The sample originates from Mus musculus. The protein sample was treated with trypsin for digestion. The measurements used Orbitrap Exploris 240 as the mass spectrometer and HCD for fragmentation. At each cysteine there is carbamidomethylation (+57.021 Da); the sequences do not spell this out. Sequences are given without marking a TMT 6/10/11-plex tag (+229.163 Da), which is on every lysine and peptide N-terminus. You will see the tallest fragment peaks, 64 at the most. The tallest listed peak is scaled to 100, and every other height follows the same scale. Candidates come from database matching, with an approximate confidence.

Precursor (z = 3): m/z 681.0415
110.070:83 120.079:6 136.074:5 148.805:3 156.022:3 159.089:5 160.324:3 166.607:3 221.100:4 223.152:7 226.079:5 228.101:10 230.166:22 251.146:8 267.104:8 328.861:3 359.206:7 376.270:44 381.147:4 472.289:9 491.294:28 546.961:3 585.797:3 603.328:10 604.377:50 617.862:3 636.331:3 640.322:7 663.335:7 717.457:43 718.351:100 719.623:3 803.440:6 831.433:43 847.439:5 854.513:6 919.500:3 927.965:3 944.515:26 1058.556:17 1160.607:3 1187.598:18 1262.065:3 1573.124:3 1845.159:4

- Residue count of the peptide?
  13 amino acid residues.

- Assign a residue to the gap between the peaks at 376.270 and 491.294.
  gap=115.024; residue=aspartate (D); residue mass=115.027

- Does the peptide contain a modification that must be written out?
  No, none.

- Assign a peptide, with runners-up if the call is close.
    EIMDILNEHLLDK: 99%

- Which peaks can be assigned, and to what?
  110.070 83 imm(H)
120.079 6 unknown
136.074 5 unknown
148.805 3 unknown
156.022 3 unknown
159.089 5 unknown
160.324 3 unknown
166.607 3 unknown
221.100 4 unknown
223.152 7 internal HL-CO
226.079 5 unknown
228.101 10 unknown
230.166 22 intact tag
251.146 8 internal HL
267.104 8 internal EH
328.861 3 unknown
359.206 7 b1
376.270 44 y1
381.147 4 internal NEH
472.289 9 b2
491.294 28 y2
546.961 3 unknown
585.797 3 unknown
603.328 10 b3
604.377 50 y3
617.862 3 unknown
636.331 3 unknown
640.322 7 unknown
663.335 7 unknown
717.457 43 y4
718.351 100 b4
719.623 3 unknown
803.440 6 a5
831.433 43 b5
847.439 5 unknown
854.513 6 y5
919.500 3 unknown
927.965 3 unknown
944.515 26 b6
1058.556 17 b7
1160.607 3 unknown
1187.598 18 b8
1262.065 3 unknown
1573.124 3 unknown
1845.159 4 unknown

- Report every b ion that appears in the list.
  b1, b2, b3, b4, b5, b6, b7 and b8.

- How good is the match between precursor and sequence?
  Against the calculated m/z of 681.0516, the error is -14.9 ppm.